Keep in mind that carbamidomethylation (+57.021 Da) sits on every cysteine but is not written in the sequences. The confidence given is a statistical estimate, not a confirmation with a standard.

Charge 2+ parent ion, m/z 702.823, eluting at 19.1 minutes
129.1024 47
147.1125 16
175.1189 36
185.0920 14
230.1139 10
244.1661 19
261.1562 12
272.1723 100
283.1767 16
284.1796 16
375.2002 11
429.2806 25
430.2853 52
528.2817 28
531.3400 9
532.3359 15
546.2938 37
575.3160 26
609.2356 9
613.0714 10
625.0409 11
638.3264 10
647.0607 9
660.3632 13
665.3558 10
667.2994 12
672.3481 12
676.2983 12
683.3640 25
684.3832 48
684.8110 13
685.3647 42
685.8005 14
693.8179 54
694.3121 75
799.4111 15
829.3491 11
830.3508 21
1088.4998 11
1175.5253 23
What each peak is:
y1 +K: 147.1125
y2 +N: 261.1562
y3 +N: 375.2002
y5 +SL: 575.3160
y7 +SH: 799.4111
y10 +SSD: 1088.4998
y11 +S: 1175.5253
b2 +QT: 230.1139
y1-H2O: 129.1024
precursor-H2O²⁺: 693.8179
precursor-NH3²⁺: 694.3121
Match: QTSSSDSHSLNNK
Confidence: very strong, 99%
Modified residues: none; Calculated monoisotopic mass: 1403.6277 Da; Explained intensity: 32%; Bond coverage: 7 of 12; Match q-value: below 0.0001; Source protein: RecQ-mediated genome instability protein 1 (RMI1, Q9H9A7); Residues: 429-441; Species: Homo sapiens; Observed mass: 1403.631 Da; Order not shown by the fragments: Q1-T2, S4-D6, S7-H8, S9-L10

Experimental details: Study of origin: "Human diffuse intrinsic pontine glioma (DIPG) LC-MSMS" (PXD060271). The biological material was derived from Homo sapiens. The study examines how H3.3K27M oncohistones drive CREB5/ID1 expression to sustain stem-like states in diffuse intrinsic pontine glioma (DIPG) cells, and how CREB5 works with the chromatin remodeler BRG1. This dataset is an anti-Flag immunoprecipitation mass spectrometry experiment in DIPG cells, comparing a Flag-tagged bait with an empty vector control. Recorded for this sample: material: cells; extract: anti-Flag immunoprecipitation. Proteolysis: trypsin. Which instrument and fragmentation? Q Exactive HF and HCD.